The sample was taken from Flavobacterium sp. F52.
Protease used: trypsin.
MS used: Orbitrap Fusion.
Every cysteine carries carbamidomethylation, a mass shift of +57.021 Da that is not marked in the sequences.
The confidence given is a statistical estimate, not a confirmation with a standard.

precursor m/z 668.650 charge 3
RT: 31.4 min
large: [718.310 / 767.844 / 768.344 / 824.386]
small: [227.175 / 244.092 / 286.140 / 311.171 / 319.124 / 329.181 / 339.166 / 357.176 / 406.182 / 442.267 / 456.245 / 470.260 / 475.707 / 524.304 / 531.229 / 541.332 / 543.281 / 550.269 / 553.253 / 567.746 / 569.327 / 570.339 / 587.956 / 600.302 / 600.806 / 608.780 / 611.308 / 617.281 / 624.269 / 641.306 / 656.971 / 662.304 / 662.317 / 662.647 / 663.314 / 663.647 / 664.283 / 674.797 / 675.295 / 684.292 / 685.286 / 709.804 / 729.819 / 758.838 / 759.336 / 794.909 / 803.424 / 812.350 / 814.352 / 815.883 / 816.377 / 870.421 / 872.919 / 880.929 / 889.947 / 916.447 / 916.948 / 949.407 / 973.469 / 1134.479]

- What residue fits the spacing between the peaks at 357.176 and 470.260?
  Taking the difference yields 113.084, in agreement with leucine or isoleucine (L/I), residue mass 113.084.

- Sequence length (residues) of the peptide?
  The peptide has 18 residues.

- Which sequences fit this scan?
  #1 GDAIIVSDVGQHQMFACR (99%)

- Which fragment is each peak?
  y3	406.182
y4	553.253
y5	684.292
y6	812.350
y7	949.407
y9	1134.479
y9++	567.746
y10++	617.281
y11++	674.797
y12++	718.310
y13++	767.844
y14++	824.386
y15++	880.929
y16++	916.447
b3	244.092
b4	357.176
b5	470.260
b6	569.327
y12-NH3++	709.804
y13-H2O++	758.838
y13-NH3++	759.336
b4-H2O	339.166
a4	329.181
a5	442.267
a6	541.332
precursor-H2O+++	662.647
internal II	227.175
y11++ M+1	675.295
y13++ M+1	768.344
y16++ M+1	916.948

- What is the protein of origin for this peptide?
  Acetolactate synthase (NU08_2231, A0A444VYF4, Flavobacterium anhuiense), residues 384 to 401 (shared; other genes: 2).

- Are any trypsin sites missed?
  No site was missed.